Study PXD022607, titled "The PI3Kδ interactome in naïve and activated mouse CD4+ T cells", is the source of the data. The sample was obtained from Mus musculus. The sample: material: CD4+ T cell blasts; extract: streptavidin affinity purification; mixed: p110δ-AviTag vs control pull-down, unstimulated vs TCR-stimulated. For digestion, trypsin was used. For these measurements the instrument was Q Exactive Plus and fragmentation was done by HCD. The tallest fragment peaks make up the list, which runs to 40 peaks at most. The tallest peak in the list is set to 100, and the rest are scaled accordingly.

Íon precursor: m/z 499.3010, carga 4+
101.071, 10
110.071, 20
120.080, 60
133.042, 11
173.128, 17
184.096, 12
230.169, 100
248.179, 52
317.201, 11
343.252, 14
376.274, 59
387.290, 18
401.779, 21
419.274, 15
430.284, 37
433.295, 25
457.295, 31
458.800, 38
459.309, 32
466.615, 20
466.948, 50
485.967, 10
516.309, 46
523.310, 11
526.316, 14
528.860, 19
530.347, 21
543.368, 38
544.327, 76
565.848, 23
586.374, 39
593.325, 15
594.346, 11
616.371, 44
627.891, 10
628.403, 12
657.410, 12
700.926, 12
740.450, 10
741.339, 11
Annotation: 101.071 [Imm-Q], 230.169 [tag ion], 317.201 [b1], 376.274 [y1], 430.284 [b2], 459.309 [y2-CH4SO], 523.310 [y2], 530.347 [y3-CH4SO], 543.368 [b3], 586.374 [b6^2], 594.346 [y3], 627.891 [b7-H2O^2], 700.926 [b8^2]
Candidate peptides:
1. [+229.1629]-SILVK[+229.1629]D[+57.0215]TQAM[+15.9949]K[+229.1629] [60%]